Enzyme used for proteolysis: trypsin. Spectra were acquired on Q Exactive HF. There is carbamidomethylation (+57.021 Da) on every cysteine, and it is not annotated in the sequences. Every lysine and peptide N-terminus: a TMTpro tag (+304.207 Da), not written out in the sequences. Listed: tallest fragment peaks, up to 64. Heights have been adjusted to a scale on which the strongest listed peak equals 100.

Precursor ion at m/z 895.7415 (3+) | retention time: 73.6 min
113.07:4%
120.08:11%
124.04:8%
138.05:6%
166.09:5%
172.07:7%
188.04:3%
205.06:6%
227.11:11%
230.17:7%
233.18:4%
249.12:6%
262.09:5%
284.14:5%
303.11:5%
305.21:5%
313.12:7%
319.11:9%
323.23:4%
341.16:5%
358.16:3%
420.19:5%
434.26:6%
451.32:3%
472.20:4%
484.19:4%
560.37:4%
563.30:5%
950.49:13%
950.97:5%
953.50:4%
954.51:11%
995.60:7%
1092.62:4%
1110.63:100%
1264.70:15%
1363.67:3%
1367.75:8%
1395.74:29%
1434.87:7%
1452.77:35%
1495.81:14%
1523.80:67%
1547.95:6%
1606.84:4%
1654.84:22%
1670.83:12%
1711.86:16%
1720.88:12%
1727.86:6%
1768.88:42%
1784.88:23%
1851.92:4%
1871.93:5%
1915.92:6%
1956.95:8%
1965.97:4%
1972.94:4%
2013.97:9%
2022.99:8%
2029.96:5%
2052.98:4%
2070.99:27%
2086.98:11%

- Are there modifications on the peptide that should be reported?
  Yes. Mods: oxidation on M21.

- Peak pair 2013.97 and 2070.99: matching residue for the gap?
  Measured gap 57.02 versus residue mass 57.02: a match to glycine (G).

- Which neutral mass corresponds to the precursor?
  Multiplying (m/z − 1.00728) by 3 gives a neutral mass of 2684.203 Da.

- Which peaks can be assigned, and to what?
  b4	1110.63
b9	1523.80
b12	1768.88
b8	1452.77
b7	1395.74
b16	2070.99
b10	1654.84
b11	1711.86
b6	1264.70
a9	1495.81
immonium F	120.08
b15	2013.97
internal-GGGM(ox)	319.11
b14	1956.95
a7	1367.75
y2	313.12
internal-GGG	172.07
b3	995.60
internal-GM(ox)	205.06
b1	434.26
y2-CH4SO	249.12
internal-GGMG	303.11
internal-GGM(ox)	262.09
y1	166.09
cleaved tag	305.21
y5-CH4SO	420.19
b2	563.30
y5	484.19
b16-H2O	2052.98
b4-H2O	1092.62

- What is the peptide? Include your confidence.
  {"EEKDPGMGAMGGMGGGMGGGM(ox)F": "fairly confident"}

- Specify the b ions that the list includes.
  b1, b2, b3, b4, b6, b7, b8, b9, b10, b11, b12, b14, b15 and b16.

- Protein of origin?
  60 kDa heat shock protein, mitochondrial (Hspd1, P63039), residues 552 to 573.

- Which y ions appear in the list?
  y1, y2 and y5.

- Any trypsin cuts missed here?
  Cleavage was missed after K3, for a total of 1.